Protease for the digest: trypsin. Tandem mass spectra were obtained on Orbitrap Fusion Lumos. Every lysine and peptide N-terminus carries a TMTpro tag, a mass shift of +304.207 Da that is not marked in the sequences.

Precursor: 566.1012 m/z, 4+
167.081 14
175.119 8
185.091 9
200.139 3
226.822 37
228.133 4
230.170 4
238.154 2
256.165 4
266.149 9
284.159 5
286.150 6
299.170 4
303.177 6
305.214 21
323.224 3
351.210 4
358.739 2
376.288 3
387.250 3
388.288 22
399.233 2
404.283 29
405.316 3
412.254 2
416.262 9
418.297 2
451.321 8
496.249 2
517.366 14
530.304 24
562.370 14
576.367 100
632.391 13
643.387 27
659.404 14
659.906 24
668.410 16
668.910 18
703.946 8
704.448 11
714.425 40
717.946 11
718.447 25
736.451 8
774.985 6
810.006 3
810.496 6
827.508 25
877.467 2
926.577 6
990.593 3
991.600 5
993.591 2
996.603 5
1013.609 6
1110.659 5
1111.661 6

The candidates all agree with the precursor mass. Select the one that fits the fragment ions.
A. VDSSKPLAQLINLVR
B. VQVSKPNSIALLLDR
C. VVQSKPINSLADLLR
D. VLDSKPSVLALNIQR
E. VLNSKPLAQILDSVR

Answer: D
Totals of matched b and y ions: 4 for A, 4 for B, 4 for C, 17 for D and 5 for E.

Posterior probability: 99%
Matched peaks: 167.081 [internal PS-H2O] | 175.119 [y(1)] | 185.091 [internal PS] | 200.139 [internal LN-CO] | 228.133 [internal LN] | 266.149 [internal PSV-H2O] | 284.159 [internal PSV] | 286.150 [y(2)-NH3] | 299.170 [internal ALN] | 303.177 [y(2)] | 305.214 [intact tag] | 376.288 [a(1)] | 399.233 [y(3)-NH3] | 404.283 [b(1)] | 412.254 [internal LALN] | 416.262 [y(3)] | 517.366 [b(2)] | 530.304 [y(4)] | 576.367 [b(5)++] | 632.391 [b(3)] | 643.387 [y(5)] | 659.404 [b(7)-H2O++] | 668.410 [b(7)++] | 668.910 [b(7)++ M+1] | 714.425 [y(6)] | 717.946 [b(8)++] | 810.006 [b(10)++] | 827.508 [y(7)] | 926.577 [y(8)] | 1013.609 [y(9)] | 1110.659 [y(10)] | 1111.661 [y(10) M+1]